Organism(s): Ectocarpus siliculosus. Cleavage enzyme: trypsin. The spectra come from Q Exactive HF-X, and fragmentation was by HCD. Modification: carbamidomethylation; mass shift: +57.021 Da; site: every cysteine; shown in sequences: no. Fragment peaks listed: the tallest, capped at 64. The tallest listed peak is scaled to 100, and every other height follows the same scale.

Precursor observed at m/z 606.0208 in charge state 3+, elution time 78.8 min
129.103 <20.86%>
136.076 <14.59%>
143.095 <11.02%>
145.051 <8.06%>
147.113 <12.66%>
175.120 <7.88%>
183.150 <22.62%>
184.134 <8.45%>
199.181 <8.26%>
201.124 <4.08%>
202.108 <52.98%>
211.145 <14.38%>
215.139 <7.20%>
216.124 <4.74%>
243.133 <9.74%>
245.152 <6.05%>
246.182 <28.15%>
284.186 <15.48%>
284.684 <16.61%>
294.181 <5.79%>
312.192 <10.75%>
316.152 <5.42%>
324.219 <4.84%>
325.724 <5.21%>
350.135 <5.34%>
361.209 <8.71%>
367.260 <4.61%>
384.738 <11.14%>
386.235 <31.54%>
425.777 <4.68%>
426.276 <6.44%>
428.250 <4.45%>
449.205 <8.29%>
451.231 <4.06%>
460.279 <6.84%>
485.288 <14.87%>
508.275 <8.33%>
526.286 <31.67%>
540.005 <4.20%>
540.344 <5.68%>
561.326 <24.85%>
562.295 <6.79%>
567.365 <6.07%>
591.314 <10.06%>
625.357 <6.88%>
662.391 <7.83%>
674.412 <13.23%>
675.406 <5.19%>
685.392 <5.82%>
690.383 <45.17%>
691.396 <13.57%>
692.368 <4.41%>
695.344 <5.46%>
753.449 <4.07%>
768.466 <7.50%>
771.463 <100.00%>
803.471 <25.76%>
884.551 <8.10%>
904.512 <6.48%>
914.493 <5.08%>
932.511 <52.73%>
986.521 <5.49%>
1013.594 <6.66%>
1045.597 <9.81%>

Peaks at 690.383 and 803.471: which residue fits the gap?
The gap comes to 113.088. The residue that fits is leucine or isoleucine (L/I), residue mass 113.084.

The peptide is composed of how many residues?
Residues: 16.

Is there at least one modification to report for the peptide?
No modification to report.

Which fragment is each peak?
y1 +K (147.113); y2 +V (246.182); y3 +D (361.209); y4 +V (460.279); y5 +T (561.326); y6 +L (674.412); y7 +P (771.463); y7²⁺ (386.235); y8 +I (884.551); y9 +E (1013.594); b4 (428.250); b5 +Y (591.314); b6 +V (690.383); b7 +I (803.471); b8 +E (932.511); b9 +I (1045.597); y1-H2O (129.103); y7-H2O (753.449); b8-H2O (914.493); a6 (662.391); a8 (904.512); int(IP-CO) (183.150); int(TV) (201.124); int(IP) (211.145); int(LT) (215.139); int(IE) (243.133); int(PLT-H2O) (294.181); int(PLT) (312.192); int(TVD) (316.152); int(GEY) (350.135); int(GEYV) (449.205); int(PLTVD) (526.286); int(PLTVDV) (625.357); imm. Y (136.076)

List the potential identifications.
* KLGEYVIEIPLTVDVK (confident)

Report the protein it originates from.
Large ribosomal subunit protein bL9c (rpl9, D1J712), residues 130 to 145.